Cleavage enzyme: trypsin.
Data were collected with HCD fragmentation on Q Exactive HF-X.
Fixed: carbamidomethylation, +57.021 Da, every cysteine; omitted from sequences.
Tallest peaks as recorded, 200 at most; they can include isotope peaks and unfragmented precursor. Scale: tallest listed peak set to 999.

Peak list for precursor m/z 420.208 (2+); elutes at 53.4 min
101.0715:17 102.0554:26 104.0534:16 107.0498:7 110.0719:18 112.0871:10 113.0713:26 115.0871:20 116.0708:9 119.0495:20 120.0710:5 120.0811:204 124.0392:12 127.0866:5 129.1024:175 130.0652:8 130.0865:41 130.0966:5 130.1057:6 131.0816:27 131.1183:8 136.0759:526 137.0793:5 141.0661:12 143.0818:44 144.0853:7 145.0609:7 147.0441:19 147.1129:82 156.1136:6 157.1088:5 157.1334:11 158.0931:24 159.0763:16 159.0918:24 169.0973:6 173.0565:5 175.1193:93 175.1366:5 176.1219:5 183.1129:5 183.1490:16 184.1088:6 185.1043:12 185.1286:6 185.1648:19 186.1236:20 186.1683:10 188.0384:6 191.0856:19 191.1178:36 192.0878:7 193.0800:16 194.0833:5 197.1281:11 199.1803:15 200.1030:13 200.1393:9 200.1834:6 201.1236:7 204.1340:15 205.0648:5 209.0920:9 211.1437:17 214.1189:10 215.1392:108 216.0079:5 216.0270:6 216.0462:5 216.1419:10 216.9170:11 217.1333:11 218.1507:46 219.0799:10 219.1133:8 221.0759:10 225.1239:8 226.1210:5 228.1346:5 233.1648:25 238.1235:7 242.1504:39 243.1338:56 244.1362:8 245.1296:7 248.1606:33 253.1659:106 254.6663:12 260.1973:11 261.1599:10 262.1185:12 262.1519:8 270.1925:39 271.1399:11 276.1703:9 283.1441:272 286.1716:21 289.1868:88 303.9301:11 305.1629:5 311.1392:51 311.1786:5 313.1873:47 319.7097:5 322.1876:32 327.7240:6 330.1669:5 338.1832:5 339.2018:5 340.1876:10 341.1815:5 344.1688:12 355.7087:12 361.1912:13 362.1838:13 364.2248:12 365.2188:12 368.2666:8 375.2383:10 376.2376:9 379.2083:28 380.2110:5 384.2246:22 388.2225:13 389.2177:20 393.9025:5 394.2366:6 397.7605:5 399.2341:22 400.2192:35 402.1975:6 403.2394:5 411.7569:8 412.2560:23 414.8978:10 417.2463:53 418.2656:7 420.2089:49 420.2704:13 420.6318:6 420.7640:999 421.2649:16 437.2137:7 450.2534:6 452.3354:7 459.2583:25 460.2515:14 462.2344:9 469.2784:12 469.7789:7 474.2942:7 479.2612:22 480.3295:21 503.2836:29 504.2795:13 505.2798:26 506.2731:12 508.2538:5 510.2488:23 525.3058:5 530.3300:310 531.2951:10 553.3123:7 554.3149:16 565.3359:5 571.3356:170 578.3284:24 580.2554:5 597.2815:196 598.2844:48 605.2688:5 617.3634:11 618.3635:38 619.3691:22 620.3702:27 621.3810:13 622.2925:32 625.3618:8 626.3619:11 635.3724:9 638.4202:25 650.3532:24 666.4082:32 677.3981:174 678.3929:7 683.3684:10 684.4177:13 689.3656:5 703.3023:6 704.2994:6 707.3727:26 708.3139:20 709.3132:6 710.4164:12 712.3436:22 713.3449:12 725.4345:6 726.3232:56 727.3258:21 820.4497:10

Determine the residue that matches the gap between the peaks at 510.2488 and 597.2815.
With a residue mass of 87.0320, serine (S) matches the gap of 87.0327.

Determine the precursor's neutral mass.
Taking the proton mass 1.00728 off the m/z and then multiplying by 2 gives 838.401 Da.

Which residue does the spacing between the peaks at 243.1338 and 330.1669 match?
The observed gap, 87.0331, agrees with the residue mass of serine (S), 87.0320.

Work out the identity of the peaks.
{"102.0554": "immonium E", "104.0534": "immonium M", "112.0871": "immonium R-NH3", "120.0811": "immonium F", "157.1088": "y1-H2O", "158.0931": "y1-NH3", "175.1193": "y1", "176.1219": "y1 isotope", "215.1392": "a2", "225.1239": "b2-H2O", "243.1338": "b2", "244.1362": "b2 isotope", "305.1629": "y2-NH3", "322.1876": "y2", "330.1669": "b3", "362.1838": "y3-NH3", "379.2083": "y3", "380.2110": "y3 isotope", "420.2089": "parent++", "510.2488": "y4", "580.2554": "y5-NH3", "597.2815": "y5", "598.2844": "y5 isotope", "708.3139": "y6-H2O", "709.3132": "y6-H2O isotope", "726.3232": "y6", "727.3258": "y6 isotope"}

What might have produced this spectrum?
LESMGFR [99%]
Apparently also in the isolation window: GTGKPLEVNFAK, charge 3, m/z 420.90; its peaks: y1 147.1129, b2 159.0763, y2 218.1507, y3 365.2188, y4 479.2612, y5 578.3284, b7 683.3684, y6 707.3727